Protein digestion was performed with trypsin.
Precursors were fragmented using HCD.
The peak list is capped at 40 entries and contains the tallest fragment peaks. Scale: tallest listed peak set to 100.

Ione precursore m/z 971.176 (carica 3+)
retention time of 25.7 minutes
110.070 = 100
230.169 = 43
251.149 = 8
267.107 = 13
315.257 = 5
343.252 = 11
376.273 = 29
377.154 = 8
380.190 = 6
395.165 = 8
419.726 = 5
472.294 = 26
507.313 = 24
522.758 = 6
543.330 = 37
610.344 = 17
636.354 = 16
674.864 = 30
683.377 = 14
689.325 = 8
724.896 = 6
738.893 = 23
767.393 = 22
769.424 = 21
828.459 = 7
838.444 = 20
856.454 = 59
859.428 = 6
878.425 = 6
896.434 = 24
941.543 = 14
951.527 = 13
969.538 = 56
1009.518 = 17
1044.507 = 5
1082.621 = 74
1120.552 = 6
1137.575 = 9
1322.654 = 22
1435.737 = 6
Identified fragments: immonium H (110.070), whole tag (230.169), int(LH) (251.149), int(HE) (267.107), a1 (315.257), b1 (343.252), y1 (376.273), int(HEQ-H2O) (377.154), int(LHE) (380.190), int(HEQ) (395.165), b2 (472.294), y2 (507.313), b3 (543.330), b9++ (610.344), y3 (636.354), b10++ (674.864), b11++ (738.893), y4 (767.393), b5 (769.424), a6 (828.459), b6-H2O (838.444), b6 (856.454), y5-H2O (878.425), y5 (896.434), a7 (941.543), b7-H2O (951.527), b7 (969.538), y6 (1009.518), b8 (1082.621), y7-NH3 (1120.552), y7 (1137.575), y9 (1322.654), y10 (1435.737)
Candidates:
- (tmt)-LEAPESILHEQIGQQIEMEMK(tmt) (0.99)
Modifications: a TMT 6/10/11-plex tag on the N-terminus and a TMT 6/10/11-plex tag on K21; Molecular formula: C121[13C]8H213N29[15N]2O40S2; Calculated mass: 2910.5237 Da; Matched intensity: 94%; Backbone bonds with an ion: 18 of 20